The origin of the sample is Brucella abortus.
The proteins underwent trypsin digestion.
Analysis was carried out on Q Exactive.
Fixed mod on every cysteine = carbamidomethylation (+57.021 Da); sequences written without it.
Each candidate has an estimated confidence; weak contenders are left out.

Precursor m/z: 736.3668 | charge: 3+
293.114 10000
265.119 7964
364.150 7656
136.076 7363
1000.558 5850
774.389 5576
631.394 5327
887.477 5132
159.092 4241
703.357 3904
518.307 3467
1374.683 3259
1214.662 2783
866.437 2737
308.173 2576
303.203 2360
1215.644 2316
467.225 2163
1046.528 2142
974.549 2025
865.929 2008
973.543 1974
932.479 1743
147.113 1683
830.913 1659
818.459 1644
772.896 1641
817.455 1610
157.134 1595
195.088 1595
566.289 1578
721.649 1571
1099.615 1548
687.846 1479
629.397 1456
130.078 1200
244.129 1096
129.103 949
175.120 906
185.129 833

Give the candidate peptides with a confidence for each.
{"YEAIADGLCDVLLAHVYER": "confident"}

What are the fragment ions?
y1: 175.120
y3: 467.225
y4: 566.289
y5: 703.357
y6: 774.389
y7: 887.477
y8: 1000.558
y9: 1099.615
y10: 1214.662
y11: 1374.683
y11²⁺: 687.846
y13²⁺: 772.896
y15²⁺: 865.929
b2: 293.114
b3: 364.150
a2: 265.119
int. AI-CO: 157.134
int. AI: 185.129
Imm-Y: 136.076
y15²⁺ 13C: 866.437
Further peaks fit a co-eluting peptide: HGLPLILGGDWNDGMNLVGVK (3+, m/z 735.72): y1 147.113, b2 195.088, y3 303.203, b3 308.173, b5 518.307, y6 629.397, b6 631.394, y8 817.455, b10 973.543, y10 1046.528